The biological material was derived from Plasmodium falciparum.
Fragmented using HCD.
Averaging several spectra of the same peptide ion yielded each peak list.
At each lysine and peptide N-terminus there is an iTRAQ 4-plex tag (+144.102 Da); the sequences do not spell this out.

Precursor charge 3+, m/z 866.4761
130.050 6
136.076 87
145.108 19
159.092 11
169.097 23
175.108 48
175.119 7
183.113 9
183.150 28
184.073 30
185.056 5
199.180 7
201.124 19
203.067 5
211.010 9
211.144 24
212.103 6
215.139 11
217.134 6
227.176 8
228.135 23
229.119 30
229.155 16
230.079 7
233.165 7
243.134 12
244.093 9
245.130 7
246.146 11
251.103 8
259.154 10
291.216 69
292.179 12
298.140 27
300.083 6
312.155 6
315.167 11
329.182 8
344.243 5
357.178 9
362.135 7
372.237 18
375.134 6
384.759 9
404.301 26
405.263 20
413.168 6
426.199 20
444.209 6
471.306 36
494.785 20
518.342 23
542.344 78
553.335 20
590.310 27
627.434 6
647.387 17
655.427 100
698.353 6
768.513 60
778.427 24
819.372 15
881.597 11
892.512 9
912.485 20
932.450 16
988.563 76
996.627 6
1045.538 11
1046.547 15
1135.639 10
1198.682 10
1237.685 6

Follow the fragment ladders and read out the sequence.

The 3+ precursor at m/z 866.4761 corresponds to a neutral mass of 2596.406 Da.

y ladder, starting at 19.018 for water plus a proton, read from the C-terminus:
y1 291.216: +272.198 = K(+144.10)
y2 404.301: +113.085 = L/I
y3 518.342: +114.041 = N
y4 647.387: +129.045 = E
y5 778.427: +131.040 = M
y7 988.563: +210.136 = possibly L/I + P (order not shown)
y8 1135.639: +147.076 = F
From the final y ion to the whole peptide (MH+): 1461.77 = a gap, left open

Reading the b ions from the N-terminus, with a proton (1.007) as the start:
b1 259.154: +258.147 = N with the terminal +144.10
b2 372.237: +113.083 = L/I
b3 471.306: +99.069 = V
b4 542.344: +71.038 = A
b5 655.427: +113.083 = L/I
b6 768.513: +113.086 = L/I
b7 881.597: +113.084 = L/I
b8 996.627: +115.030 = D
b10 1198.682: +202.055 = possibly D + S (order not shown)

Across the two ladders, b 1198.682 to the complement of y 1135.639: 264.10 = possibly T + Y (order not shown)

Combined: NLVALLLD[202.055][264.10]F[210.136]MENLK. These steps give only the mass of each gap. Any L could be I.

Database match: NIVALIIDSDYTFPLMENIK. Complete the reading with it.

202.055 = SD (calculated 202.059)
264.10 = YT (calculated 264.111)
210.136 = PL (calculated 210.137)
Total: 2596.407 Da calculated, 2596.406 Da from the precursor.

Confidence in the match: 99%
Fragment assignments: 291.216 y1 | 404.301 y2 | 518.342 y3 | 647.387 y4 | 778.427 y5 | 988.563 y7 | 494.785 y7++ | 1135.639 y8 | 259.154 b1 | 372.237 b2 | 471.306 b3 | 542.344 b4 | 655.427 b5 | 768.513 b6 | 881.597 b7 | 996.627 b8 | 1198.682 b10 | 344.243 a2 | 627.434 a5 | 183.150 internal PL-CO | 185.056 internal DS-H2O | 199.180 internal LI-CO | 201.124 internal ID-CO | 203.067 internal DS | 211.144 internal PL | 217.134 internal FP-CO | 227.176 internal LI | 228.135 internal NI | 229.119 internal ID | 244.093 internal EN | 245.130 internal FP | 357.178 internal ENI | 375.134 internal MEN | 698.353 internal PLMENI | 136.076 imm Y | 145.108 intact tag